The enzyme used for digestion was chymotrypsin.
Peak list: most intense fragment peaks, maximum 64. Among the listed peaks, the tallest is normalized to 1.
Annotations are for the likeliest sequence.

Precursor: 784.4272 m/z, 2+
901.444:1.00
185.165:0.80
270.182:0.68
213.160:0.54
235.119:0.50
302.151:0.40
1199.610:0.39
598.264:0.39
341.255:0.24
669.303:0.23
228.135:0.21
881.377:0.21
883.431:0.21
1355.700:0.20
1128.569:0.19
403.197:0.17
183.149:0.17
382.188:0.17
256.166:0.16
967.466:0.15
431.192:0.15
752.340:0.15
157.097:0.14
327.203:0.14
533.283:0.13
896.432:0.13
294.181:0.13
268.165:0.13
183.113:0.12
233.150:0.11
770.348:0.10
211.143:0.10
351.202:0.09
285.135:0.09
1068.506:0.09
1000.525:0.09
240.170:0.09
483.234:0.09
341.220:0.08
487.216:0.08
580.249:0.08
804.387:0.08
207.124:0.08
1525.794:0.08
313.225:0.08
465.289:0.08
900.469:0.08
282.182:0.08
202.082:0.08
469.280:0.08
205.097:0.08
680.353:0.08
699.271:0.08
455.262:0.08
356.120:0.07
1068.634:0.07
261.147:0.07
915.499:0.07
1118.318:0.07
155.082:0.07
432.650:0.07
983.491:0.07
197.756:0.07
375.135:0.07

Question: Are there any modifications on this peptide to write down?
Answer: No modifications to list.

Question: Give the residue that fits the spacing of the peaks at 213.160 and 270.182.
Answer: For a gap of 57.022, the match is glycine (G), with residue mass 57.021.

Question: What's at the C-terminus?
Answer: Leucine or isoleucine [L/I].

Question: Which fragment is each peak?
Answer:
185.165 a2
213.160 b2
228.135 int(GVA)
233.150 y2
256.166 int(VGV)
268.165 int(AVP)
270.182 b3
327.203 int(VGVA)
382.188 int(PHF)
483.234 int(PHFT)
598.264 int(PHFTD)
669.303 int(PHFTDA)
804.387 y7
883.431 y8-H2O
901.444 y8
1128.569 y11
1199.610 y12
1355.700 y14

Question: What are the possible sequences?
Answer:
* IVGVAGAVPHFTDATL (prob. 99%)

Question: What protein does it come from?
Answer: Winged helix-turn-helix domain-containing protein (CELE_H14E04.2, H2L0A6), residues 348 to 363.

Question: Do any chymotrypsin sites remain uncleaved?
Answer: 1: after F11.

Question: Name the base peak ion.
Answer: That peak, m/z 901.444, is y8: the last 8 residues (PHFTDATL), charge 1+.

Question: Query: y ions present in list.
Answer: y2, y7, y8, y11, y12 and y14.